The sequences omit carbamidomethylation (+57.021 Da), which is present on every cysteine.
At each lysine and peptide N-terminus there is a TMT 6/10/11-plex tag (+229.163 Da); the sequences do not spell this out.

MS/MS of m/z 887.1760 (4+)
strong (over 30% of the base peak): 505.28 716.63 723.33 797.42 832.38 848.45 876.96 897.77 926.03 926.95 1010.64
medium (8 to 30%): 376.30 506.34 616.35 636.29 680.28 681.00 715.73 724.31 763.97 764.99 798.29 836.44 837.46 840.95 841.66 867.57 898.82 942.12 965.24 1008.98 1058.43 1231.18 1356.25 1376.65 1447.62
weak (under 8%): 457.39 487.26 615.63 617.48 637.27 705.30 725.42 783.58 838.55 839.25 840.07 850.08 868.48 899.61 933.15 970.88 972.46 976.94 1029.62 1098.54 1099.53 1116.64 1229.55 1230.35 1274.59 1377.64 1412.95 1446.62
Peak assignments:
| m/z | ion |
|---|---|
| 376.30 | y1 |
| 505.28 | y2 |
| 636.29 | y3 |
| 723.33 | y4 |
| 836.44 | y5 |
| 763.97 | y11++ |
| 933.15 | y15++ |
| 976.94 | y16++ |
| 457.39 | b6++ |
| 615.63 | b9++ |
| 680.28 | b10++ |
| 715.73 | b11++ |
| 797.42 | b12++ |
| 840.95 | b13++ |
| 897.77 | b14++ |
| 926.03 | b15++ |
| 487.26 | y2-H2O |
| 705.30 | y4-H2O |
| 867.57 | y14-H2O++ |
| 1098.54 | b8-NH3 |
| 1058.43 | b18++ or y17++ |
| 506.34 | y2 iso1 |
| 637.27 | y3 iso1 |
| 724.31 | y4 iso1 |
Leading candidate: NSMHVDMADEAYSIGPAPSQQSYLSMEK via the M+1 peak
Estimated probability: 65%
Next best: NSMHVDMADEAYSIGPAPSQQ[Deamidated]SYLSMEK (10%); NSMHVDMADEAYSIGPAPSQ[Deamidated]QSYLSMEK (5%)
Precursor neutral mass: 3544.675 Da (M+1 peak)

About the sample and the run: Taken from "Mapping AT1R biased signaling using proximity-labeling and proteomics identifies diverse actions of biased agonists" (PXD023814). The sample was sourced from Homo sapiens. The proteins underwent trypsin digestion. MS2 fragmentation method: CID. Fragment tolerance: 0.5 m/z.